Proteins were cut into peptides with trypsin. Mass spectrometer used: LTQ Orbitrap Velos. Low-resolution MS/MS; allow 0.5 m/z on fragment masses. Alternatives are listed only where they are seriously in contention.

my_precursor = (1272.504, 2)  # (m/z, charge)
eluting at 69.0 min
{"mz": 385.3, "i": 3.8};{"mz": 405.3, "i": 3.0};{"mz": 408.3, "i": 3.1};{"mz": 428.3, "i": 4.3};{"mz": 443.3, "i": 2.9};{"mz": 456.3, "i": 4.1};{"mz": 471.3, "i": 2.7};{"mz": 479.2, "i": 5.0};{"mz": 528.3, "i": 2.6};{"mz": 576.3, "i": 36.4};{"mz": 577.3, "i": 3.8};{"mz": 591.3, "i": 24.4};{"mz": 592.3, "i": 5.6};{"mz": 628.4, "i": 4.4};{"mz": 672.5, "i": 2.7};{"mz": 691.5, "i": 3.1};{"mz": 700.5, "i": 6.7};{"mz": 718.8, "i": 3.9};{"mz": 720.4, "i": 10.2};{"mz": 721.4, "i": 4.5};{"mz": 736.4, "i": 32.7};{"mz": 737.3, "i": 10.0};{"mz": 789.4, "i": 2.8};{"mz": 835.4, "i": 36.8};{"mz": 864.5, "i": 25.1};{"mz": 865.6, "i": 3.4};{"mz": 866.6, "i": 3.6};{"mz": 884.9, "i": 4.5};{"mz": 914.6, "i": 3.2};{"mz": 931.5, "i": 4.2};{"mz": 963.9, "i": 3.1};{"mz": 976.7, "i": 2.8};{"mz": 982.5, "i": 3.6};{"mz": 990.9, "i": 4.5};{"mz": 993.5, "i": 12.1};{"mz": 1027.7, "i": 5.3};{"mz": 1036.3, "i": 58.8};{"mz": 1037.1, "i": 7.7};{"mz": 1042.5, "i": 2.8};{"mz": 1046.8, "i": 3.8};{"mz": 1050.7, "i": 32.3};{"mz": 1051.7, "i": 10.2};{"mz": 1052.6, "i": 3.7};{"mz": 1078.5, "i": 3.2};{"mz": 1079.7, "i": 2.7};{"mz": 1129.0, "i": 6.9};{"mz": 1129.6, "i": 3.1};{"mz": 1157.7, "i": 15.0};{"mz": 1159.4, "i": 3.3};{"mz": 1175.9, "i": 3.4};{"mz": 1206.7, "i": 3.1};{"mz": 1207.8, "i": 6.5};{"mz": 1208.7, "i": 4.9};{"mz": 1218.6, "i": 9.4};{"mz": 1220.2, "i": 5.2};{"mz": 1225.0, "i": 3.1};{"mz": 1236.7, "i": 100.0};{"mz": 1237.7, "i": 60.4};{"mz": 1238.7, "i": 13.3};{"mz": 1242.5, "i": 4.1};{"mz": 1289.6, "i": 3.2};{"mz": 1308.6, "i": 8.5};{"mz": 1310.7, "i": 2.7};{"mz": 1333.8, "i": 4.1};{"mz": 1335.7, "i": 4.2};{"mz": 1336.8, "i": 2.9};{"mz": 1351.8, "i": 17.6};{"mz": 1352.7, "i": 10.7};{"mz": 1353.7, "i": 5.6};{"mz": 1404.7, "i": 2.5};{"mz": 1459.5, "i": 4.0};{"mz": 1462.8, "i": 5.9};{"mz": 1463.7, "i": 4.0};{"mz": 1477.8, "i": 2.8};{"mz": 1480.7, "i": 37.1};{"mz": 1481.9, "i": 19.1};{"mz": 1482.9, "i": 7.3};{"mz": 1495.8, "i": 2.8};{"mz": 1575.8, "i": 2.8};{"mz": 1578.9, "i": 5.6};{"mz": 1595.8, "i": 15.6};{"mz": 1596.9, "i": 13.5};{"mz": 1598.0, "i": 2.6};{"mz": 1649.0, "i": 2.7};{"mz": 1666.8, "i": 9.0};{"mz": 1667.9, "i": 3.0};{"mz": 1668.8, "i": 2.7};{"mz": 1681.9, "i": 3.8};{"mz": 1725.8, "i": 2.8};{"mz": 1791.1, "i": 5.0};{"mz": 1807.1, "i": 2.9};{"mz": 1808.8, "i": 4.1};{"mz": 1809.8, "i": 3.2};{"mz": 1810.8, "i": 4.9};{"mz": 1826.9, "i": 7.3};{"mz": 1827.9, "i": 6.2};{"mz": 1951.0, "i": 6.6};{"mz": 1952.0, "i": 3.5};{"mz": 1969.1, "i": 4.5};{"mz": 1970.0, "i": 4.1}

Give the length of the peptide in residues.
Length: 21 residues.

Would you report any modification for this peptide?
The answer is yes: carbamidomethylation on C7, carbamidomethylation on C16 and carbamidomethylation on C20.

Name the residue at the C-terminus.
R = arginine.

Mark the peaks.
479.2: y4+
576.3: y5+
736.4: y6+
864.5: y7+
993.5: y8+
1050.7: y9+
1236.7: y10+
1351.8: y11+
1480.7: y12+
1595.8: y13+
1666.8: y14+
1826.9: y15+
1036.3: y17++
1157.7: y19++
1308.6: b11+
1218.6: y10-H2O+
1333.8: y11-H2O+
1462.8: y12-H2O+
456.3: b4-H2O+
700.5: b6-H2O+
931.5: b8-H2O+
1951.0: b16-H2O+
577.3: y5+ isotope
737.3: y6+ isotope
865.6: y7+ isotope
1051.7: y9+ isotope
1237.7: y10+ isotope
1352.7: y11+ isotope
1481.9: y12+ isotope
1596.9: y13+ isotope
1667.9: y14+ isotope
1827.9: y15+ isotope
1952.0: b16-H2O+ isotope

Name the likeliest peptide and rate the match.
* ETGWPFC[Carbamidomethyl]ADEDWGEKC[Carbamidomethyl]PSGC[Carbamidomethyl]R (confidence 99%)

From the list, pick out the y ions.
y4, y5, y6, y7, y8, y9, y10, y11, y12, y13, y14, y15, y17 and y19.

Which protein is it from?
Fibrinogen alpha chain (JEQ12_007053, A0A835ZZ97), residues 78 to 98; it is shared, with other genes numbering 1.

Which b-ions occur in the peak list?
b11.

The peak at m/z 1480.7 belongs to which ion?
You are looking at y12+ at m/z 1480.7, which corresponds to the last 12 residues (EDWGEKCPSGCR), charge 1+.